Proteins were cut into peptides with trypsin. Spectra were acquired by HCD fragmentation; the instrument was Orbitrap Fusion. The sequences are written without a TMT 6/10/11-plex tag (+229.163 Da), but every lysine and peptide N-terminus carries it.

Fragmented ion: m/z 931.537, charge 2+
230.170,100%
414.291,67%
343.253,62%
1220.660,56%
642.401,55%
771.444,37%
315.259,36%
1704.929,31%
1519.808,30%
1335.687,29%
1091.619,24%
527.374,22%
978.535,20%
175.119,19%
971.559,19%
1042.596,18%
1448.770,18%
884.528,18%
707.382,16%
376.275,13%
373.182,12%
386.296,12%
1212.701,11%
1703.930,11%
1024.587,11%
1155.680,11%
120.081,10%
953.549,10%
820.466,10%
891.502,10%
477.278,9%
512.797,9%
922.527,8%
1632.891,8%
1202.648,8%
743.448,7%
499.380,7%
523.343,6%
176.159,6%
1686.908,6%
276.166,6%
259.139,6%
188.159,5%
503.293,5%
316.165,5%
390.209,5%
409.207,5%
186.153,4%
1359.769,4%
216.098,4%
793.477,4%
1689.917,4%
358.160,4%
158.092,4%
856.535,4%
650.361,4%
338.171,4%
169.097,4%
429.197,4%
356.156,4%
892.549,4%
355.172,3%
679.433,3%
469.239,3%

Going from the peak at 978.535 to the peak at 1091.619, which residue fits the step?
The spacing comes out at 113.084. That corresponds to leucine or isoleucine (L/I), residue mass 113.084.

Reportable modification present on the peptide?
No, nothing to report.

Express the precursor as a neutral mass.
(m/z − 1.00728) × 2 = 1861.059 Da.

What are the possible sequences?
1) LAIDELSALGFLNTR, probability 0.99

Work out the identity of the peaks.
120.081 = immonium F; 158.092 = y(1)-NH3; 175.119 = y(1); 216.098 = int. NT; 230.170 = tag ion; 259.139 = y(2)-NH3; 276.166 = y(2); 315.259 = a(1); 343.253 = b(1); 358.160 = int. IDE; 373.182 = y(3)-NH3; 386.296 = a(2); 390.209 = y(3); 414.291 = b(2); 429.197 = int. AIDE; 499.380 = a(3); 503.293 = y(4); 527.374 = b(3); 642.401 = b(4); 650.361 = y(5); 707.382 = y(6); 743.448 = a(5); 771.444 = b(5); 820.466 = y(7); 856.535 = a(6); 884.528 = b(6); 891.502 = y(8); 922.527 = prec-H2O^2; 953.549 = b(7)-H2O; 971.559 = b(7); 978.535 = y(9); 1024.587 = b(8)-H2O; 1042.596 = b(8); 1091.619 = y(10); 1155.680 = b(9); 1202.648 = y(11)-H2O; 1212.701 = b(10); 1220.660 = y(11); 1335.687 = y(12); 1359.769 = b(11); 1448.770 = y(13); 1519.808 = y(14)

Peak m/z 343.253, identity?
m/z 343.253 is labelled b(1), which refers to the first residue (L), charge 1+.

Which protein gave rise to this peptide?
GM02445p (Dmel\CG11679, Q9VXQ8), residues 88 to 102.